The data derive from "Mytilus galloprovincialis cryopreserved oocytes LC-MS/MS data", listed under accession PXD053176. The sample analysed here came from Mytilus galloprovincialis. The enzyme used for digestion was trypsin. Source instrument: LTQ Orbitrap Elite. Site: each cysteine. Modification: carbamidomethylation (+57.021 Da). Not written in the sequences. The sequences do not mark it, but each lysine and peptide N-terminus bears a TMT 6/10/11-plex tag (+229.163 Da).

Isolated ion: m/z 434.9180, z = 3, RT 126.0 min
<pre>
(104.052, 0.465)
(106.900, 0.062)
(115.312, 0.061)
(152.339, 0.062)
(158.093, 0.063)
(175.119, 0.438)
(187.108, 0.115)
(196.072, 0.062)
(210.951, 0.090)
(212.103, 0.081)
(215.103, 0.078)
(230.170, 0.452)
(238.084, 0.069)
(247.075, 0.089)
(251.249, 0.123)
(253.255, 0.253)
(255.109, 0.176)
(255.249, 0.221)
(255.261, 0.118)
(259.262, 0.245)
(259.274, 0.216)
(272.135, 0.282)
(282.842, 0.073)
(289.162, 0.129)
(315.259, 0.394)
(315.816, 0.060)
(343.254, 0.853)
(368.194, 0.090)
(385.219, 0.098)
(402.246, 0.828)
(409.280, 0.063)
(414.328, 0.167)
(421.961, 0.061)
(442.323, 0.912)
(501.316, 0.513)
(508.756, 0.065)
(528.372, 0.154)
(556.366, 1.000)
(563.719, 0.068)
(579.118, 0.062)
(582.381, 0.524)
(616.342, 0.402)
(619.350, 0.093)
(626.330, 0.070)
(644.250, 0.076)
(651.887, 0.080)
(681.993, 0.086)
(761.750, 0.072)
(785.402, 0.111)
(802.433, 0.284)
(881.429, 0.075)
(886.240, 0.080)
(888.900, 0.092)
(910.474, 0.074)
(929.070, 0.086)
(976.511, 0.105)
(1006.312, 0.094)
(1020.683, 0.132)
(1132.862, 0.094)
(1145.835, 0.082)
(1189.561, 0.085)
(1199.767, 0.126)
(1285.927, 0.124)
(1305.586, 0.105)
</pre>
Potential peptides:
- LVNMDVLNR [99%]
Modified residues: only the fixed ones
Calculated mass: 1301.7328 Da
Precursor error: -0.5 ppm
Taxon: Mytilus galloprovincialis
Observed mass: 1301.732 Da
Order not shown by the fragments: none
Assignments: 104.052 imm(M); 158.093 y1-NH3; 175.119 y1; 187.108 int(DV-CO); 215.103 int(DV); 230.170 tag ion; 247.075 int(MD); 272.135 y2-NH3; 289.162 y2; 315.259 a1; 343.254 b1; 385.219 y3-NH3; 402.246 y3; 414.328 a2; 442.323 b2; 501.316 y4; 528.372 a3; 556.366 b3; 616.342 y5; 785.402 b5-NH3; 802.433 b5